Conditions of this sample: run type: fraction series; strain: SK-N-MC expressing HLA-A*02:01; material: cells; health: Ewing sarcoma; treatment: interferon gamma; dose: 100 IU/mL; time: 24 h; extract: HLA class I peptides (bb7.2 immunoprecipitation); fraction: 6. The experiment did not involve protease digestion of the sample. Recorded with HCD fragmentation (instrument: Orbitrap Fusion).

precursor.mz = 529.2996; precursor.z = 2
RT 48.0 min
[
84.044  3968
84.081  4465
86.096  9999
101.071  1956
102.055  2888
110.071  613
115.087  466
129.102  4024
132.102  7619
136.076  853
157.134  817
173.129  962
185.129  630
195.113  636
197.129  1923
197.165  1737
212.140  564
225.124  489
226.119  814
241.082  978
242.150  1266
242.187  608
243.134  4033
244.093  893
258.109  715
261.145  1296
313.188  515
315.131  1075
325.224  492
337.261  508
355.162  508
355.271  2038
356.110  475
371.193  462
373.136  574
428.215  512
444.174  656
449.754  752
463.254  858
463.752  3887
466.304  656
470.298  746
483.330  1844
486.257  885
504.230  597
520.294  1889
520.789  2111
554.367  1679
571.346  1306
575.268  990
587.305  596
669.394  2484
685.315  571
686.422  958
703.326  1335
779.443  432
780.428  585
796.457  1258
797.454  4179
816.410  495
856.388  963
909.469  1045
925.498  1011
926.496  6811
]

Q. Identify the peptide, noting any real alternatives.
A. KILQADQEL
Reliability: 0.99

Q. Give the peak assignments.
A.
* 84.044 = imm E-H2O
* 84.081 = imm K-NH3
* 86.096 = imm L/I
* 101.071 = imm Q
* 102.055 = imm E
* 132.102 = y1
* 242.150 = LQ internal
* 242.187 = b2
* 243.134 = y2-H2O
* 244.093 = DQ internal
* 258.109 = QE internal
* 261.145 = y2
* 313.188 = LQA internal
* 315.131 = QAD internal
* 337.261 = b3-H2O
* 355.271 = b3
* 371.193 = y3-H2O
* 373.136 = DQE internal
* 428.215 = LQAD internal
* 444.174 = ADQE internal
* 463.752 = b8^2
* 466.304 = b4-NH3
* 483.330 = b4
* 504.230 = y4
* 520.294 = parent-H2O^2
* 520.789 = parent-NH3^2
* 554.367 = b5
* 575.268 = y5
* 669.394 = b6
* 685.315 = y6-H2O
* 703.326 = y6
* 779.443 = b7-H2O
* 780.428 = b7-NH3
* 797.454 = b7
* 816.410 = y7
* 909.469 = b8-NH3
* 926.496 = b8
Probably co-isolated: KVLETPQEI [z=2] - b4 470.298, y4 486.257, b5 571.346, y5 587.305, b7 796.457, b8 925.498